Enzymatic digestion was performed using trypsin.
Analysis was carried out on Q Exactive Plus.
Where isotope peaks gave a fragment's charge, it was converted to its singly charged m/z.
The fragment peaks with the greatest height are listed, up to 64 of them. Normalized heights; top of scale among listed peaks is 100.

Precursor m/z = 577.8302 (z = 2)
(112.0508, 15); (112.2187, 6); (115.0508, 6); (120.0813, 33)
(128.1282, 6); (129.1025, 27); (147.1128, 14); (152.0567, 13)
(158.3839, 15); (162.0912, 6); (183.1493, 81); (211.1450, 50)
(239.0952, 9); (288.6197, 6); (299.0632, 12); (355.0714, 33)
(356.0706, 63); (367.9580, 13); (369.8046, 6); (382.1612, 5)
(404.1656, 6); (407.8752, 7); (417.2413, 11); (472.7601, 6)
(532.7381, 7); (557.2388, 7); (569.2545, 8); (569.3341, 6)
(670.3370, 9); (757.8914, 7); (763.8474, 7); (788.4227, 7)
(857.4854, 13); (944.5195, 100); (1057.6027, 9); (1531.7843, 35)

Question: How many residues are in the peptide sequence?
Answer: A total of 11 residues.

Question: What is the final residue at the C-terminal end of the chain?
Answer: Lysine, written K.

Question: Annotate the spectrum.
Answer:
mz,ion
147.1128,y1 +K
417.2413,y4 +AAQ
857.4854,y8
944.5195,y9 +S
472.7601,y9^2+
1057.6027,y10 +L
211.1450,b2 +PL
129.1025,y1-H2O
183.1493,a2

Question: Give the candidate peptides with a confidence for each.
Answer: PLSAQQLAAQK 0.99

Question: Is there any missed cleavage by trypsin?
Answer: No.

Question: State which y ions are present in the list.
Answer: y1, y4, y8, y9 and y10.

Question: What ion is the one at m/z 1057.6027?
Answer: Identity of m/z 1057.6027: y10 - the last 10 residues (LSAQQLAAQK), charge 1+.

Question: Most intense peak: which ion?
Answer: You are looking at y9 at m/z 944.5195, which corresponds to the last 9 residues (SAQQLAAQK), charge 1+.